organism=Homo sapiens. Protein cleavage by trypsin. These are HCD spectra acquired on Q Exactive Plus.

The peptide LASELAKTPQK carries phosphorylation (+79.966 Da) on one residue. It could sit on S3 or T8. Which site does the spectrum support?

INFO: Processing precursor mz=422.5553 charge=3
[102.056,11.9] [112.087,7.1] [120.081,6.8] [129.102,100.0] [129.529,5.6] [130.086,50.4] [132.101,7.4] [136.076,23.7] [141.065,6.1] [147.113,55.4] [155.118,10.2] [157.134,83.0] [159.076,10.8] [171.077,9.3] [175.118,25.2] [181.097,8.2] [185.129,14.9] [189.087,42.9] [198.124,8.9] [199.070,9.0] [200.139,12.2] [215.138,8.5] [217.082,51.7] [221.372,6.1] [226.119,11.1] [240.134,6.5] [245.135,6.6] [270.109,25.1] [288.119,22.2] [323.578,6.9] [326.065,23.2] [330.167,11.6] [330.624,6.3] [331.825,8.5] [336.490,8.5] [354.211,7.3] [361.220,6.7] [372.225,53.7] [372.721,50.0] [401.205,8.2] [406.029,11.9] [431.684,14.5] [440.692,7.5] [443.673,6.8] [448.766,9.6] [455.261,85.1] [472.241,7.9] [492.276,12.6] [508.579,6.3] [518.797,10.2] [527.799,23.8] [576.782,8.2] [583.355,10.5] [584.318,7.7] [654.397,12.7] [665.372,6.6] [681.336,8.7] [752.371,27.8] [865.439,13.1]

Result: site T8, LASELAKT[Phospho]PQK. Compatible with b4 at 401.205, y5 at 681.336 and y6 at 752.371: T8. Not compatible: S3.

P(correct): 0.99
Interpreted peaks:
mz,ion
129.102,y1-H2O
455.261,y4-H3PO4
157.134,a2
147.113,y1
372.225,y3
217.082,int(SE)
130.086,y1-NH3
189.087,int(SE-CO)
752.371,y6
270.109,int(ASE-H2O)
527.799,y10-H3PO4++
288.119,int(ASE)
185.129,b2
654.397,y6-H3PO4
492.276,y9-H3PO4++
200.139,int(AK)
102.056,E immonium
330.167,int(SEL)
226.119,int(PQ)
159.076,int(AS)
583.355,y5-H3PO4
448.766,y8-H3PO4++
199.070,int(SE-H2O)
198.124,int(PQ-CO)
681.336,y5
576.782,y10++
401.205,b4
354.211,y3-H2O
141.065,int(AS-H2O)